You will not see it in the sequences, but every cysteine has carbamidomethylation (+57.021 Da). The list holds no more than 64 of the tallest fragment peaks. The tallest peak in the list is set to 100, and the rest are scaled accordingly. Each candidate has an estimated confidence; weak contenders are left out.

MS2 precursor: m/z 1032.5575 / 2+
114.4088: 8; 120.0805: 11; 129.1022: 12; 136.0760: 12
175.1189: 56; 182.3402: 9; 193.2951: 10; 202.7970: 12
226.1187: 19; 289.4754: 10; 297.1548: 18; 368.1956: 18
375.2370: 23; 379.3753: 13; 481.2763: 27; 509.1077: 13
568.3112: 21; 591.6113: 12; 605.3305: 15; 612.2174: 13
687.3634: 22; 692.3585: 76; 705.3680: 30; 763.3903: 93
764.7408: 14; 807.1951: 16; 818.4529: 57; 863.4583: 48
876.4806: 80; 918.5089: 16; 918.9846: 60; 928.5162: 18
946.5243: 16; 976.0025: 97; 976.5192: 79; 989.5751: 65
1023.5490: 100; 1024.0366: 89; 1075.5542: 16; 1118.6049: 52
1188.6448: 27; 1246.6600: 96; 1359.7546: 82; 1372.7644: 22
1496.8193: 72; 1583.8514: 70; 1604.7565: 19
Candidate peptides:
1) LPQAASHLQELLASTESIR (confident)
Molecular formula: C89H150N26O30; Precursor mass error: -0.3 ppm; Bonds covered: 14 of 18; Protein match: Interferon-inducible GTPase 5 (IRGC, Q6NXR0); Protein positions: 36-54; Organism: Homo sapiens; Residues the ladder does not order: P2-Q3, T15-E16, S17-I18
Identified fragments:
  175.1189 y1
  375.2370 y3
  605.3305 y5
  692.3585 y6
  763.3903 y7
  876.4806 y8
  989.5751 y9
  1118.6049 y10
  1246.6600 y11
  1359.7546 y12
  1496.8193 y13
  1583.8514 y14
  863.4583 y16++
  976.0025 y18++
  481.2763 b5
  568.3112 b6
  705.3680 b7
  818.4529 b8
  946.5243 b9
  1075.5542 b10
  1188.6448 b11
  1372.7644 b13
  918.9846 y17-NH3++
  687.3634 b7-H2O
  928.5162 b9-H2O
  1023.5490 prec-H2O++
  1024.0366 prec-NH3++
  226.1187 internal PQ
  297.1548 internal PQA
  368.1956 internal PQAA

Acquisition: Sample from Homo sapiens. Fragmentation method: HCD.